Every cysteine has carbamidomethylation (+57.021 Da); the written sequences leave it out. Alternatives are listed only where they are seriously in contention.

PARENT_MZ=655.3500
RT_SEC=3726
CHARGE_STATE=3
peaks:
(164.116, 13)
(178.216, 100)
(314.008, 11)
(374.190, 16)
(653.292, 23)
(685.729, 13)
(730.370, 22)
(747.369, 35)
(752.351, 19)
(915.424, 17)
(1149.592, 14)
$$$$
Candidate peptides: {"RPIVGLGGGK[+114.0429]YVSFEDR": "about even, 60%", "other": "about even, 40%"}
Observed mass: 1963.028 Da
Fragment ions: y(5) at 653.29, y(6) at 752.35, y(7) at 915.42

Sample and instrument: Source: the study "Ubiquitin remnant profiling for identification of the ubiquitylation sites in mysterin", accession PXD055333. Derived from Homo sapiens. Cleaved with trypsin. Acquisition details: instrument Orbitrap Fusion Lumos, fragmentation HCD.